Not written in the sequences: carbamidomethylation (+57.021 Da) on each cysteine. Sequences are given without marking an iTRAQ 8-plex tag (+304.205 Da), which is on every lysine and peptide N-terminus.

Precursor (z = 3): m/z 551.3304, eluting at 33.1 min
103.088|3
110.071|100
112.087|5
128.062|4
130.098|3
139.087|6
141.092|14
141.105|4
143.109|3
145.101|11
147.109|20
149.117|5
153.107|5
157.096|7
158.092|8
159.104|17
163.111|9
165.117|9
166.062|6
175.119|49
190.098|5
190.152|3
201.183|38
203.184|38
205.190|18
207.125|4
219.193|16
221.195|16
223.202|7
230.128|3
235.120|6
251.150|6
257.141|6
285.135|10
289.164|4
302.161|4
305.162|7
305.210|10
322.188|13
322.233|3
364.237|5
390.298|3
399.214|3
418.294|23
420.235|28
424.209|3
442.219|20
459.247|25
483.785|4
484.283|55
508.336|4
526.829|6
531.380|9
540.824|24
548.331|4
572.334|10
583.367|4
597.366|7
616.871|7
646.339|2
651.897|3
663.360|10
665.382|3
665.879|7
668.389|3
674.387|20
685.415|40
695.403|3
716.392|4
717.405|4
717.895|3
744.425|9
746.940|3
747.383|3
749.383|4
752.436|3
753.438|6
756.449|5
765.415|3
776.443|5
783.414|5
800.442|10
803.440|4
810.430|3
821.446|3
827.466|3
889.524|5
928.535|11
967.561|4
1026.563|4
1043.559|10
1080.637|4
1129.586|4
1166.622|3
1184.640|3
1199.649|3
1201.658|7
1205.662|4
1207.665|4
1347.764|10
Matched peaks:
110.07 H immonium
112.09 R-NH3 immonium
158.09 y1-NH3
175.12 y1
230.13 y3²⁺
251.15 IH internal
257.14 HF-CO internal
285.14 HF internal
305.16 y2-NH3
305.21 whole tag
322.19 y2
420.24 b1
442.22 y3-NH3
459.25 y3
484.28 b3²⁺
540.82 b4²⁺
548.33 KD internal
572.33 y4
597.37 b5²⁺
616.87 y7²⁺
668.39 y5-NH3
685.42 y5
783.41 y6-NH3
800.44 y6
967.56 b3
1080.64 b4
Match: DKDLIHFR
Confidence: 0.99
Close rivals: none found
Precursor mass error: +1.6 ppm | Matched intensity: 47% | Source protein: Cholesterol side-chain cleavage enzyme, mitochondrial (CYP11A1, P79153) | Location: 443-450 | Protein's organism: Capra hircus | Order taken from the database: none

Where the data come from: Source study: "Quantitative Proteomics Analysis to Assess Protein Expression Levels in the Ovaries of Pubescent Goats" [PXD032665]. The sample was sourced from Capra hircus. The sample: strain: Anhui white goat; material: ovary; itraq mix: prepubertal and pubertal ovaries. Proteins were digested with trypsin. Data acquired on Q Exactive HF.